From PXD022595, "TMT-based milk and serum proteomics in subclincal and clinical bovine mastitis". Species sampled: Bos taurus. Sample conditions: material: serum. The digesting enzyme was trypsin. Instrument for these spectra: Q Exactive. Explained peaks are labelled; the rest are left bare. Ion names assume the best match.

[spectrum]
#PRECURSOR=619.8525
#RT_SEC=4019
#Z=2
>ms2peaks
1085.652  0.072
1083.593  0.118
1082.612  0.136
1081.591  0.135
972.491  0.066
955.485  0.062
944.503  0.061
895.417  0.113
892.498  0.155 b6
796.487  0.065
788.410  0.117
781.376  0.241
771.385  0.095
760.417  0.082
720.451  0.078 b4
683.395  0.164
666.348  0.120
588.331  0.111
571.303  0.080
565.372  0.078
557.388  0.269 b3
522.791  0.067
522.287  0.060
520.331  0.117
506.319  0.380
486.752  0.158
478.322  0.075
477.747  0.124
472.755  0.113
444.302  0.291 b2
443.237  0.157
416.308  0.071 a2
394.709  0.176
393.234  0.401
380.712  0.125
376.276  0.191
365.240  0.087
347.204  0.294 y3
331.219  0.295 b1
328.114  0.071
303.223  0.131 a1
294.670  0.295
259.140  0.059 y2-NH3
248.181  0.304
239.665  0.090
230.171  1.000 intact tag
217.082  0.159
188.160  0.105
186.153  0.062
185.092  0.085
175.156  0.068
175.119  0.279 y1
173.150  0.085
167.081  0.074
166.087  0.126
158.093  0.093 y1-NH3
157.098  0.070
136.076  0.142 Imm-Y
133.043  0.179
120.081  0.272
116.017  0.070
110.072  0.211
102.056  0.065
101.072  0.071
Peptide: [+229.1629]-TLIYGDATR
Confidence: confident
Mods: a TMT 6/10/11-plex tag on the N-terminus
Backbone bonds with an ion: 6 of 8
From protein: Ig lamda chain variable region (A0A6B9SE63)
Species: Bos taurus
Measured neutral mass: 1237.690 Da
Residues whose order the peaks leave open: G5-D6, A7-T8